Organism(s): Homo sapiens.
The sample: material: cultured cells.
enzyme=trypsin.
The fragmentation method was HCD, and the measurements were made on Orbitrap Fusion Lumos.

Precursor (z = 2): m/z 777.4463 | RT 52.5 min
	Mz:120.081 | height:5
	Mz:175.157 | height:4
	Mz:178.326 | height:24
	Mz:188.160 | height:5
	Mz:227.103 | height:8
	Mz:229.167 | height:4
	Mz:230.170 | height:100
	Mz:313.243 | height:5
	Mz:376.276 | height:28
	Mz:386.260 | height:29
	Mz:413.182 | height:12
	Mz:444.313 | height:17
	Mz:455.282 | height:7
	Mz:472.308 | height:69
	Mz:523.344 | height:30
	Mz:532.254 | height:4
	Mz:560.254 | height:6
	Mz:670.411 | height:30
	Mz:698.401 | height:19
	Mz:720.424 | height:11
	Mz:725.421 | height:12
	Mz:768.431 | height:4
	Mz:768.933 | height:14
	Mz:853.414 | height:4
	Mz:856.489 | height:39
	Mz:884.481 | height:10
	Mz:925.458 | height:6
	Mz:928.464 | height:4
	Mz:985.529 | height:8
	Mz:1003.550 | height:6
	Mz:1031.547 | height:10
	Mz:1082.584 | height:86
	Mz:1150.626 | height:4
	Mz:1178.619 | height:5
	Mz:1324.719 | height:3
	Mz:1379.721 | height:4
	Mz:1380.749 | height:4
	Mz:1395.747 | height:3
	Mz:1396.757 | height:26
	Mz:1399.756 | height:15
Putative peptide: NK[+229.1629]PEWFFK[+229.1629], confident, 99%
Calculated monoisotopic mass: 1552.8808 Da
Precursor error: -1.8 ppm
Intensity explained: 76%
Bond coverage: 7 of 7
Organism: Homo sapiens
Order not fixed by the main ion series: none
Fragment matches:
| m/z | ion |
|---|---|
| 376.276 | y1 +K[+229.1629] |
| 523.344 | y2 +F |
| 670.411 | y3 +F |
| 856.489 | y4 +W |
| 985.529 | y5 +E |
| 1082.584 | y6 +P |
| 720.424 | y7^2 +K[+229.1629] |
| 472.308 | b2 +NK[+229.1629] |
| 698.401 | b4 +PE |
| 884.481 | b5 +W |
| 1031.547 | b6 +F |
| 1178.619 | b7 +F |
| 455.282 | b2-NH3 |
| 444.313 | a2 |
| 1003.550 | a6 |
| 1150.626 | a7 |
| 768.933 | precursor-NH3^2 |
| 227.103 | internal PE |
| 413.182 | internal PEW |
| 120.081 | imm(F) |
| 230.170 | whole tag |